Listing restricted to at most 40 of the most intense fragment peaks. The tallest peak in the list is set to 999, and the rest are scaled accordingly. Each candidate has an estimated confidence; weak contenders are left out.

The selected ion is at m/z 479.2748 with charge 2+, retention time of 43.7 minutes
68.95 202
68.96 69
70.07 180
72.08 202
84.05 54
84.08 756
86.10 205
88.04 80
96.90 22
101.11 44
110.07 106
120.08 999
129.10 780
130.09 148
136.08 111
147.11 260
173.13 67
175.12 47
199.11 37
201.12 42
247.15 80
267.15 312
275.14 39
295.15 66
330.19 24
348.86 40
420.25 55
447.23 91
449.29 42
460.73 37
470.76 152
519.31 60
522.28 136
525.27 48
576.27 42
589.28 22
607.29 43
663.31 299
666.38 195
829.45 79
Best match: KYFVSSVK (99%)
Chemical formula: C46H72N10O12
Backbone bonds with an ion: 5 of 7
Protein's organism: Mus musculus
Measured neutral mass: 956.535 Da
Order not shown by the fragments: S5-V7
Peaks accounted for:
147.11 y1
420.25 y4
519.31 y5
666.38 y6
829.45 y7
129.10 y1-H2O
130.09 y1-NH3
275.14 b2-NH3
101.11 a1
470.76 prec-NH3(2+)
72.08 imm V
84.08 imm K-NH3
120.08 imm F
136.08 imm Y

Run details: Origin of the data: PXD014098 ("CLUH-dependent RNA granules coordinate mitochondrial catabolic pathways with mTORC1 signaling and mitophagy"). The sample is from Mus musculus. Sample details: material: primary hepatocytes; genotype: liver-specific Cluh knockout. Proteins were cut into peptides with trypsin. Instrument and fragmentation method: Q Exactive, HCD.